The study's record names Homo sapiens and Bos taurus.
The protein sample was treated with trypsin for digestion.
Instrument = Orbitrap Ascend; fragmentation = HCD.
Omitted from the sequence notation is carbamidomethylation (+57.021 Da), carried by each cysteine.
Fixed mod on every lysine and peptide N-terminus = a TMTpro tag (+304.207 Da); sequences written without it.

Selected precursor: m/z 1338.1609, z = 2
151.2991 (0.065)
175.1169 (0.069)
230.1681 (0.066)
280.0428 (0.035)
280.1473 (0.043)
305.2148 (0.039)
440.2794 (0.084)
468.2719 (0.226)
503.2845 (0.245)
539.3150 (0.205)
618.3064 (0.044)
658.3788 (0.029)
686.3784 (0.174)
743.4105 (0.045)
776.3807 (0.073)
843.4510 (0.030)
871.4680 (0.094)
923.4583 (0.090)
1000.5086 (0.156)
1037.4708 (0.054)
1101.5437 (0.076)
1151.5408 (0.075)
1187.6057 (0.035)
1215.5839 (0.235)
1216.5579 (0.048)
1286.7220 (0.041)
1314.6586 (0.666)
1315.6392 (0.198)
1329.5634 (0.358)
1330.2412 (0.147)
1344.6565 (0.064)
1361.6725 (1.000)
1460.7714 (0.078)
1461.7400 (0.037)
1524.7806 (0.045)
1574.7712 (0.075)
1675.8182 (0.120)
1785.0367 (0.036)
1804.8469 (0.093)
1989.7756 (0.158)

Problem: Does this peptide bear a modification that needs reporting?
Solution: The answer is no.

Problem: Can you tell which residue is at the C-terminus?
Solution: R, arginine.

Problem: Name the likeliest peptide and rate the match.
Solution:
1) YAFGQETNVPLNNFSADQVTR (99%)

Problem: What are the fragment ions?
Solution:
y1	175.1169
a1	440.2794
b1	468.2719
y4	503.2845
b2	539.3150
y5	618.3064
a3	658.3788
b3	686.3784
b4	743.4105
y7	776.3807
b5	871.4680
y8	923.4583
b6	1000.5086
b7	1101.5437
y10	1151.5408
b8	1215.5839
b9	1314.6586
y12-NH3	1344.6565
y12	1361.6725
y13	1460.7714
b11	1524.7806
y14	1574.7712
y15	1675.8182
y16	1804.8469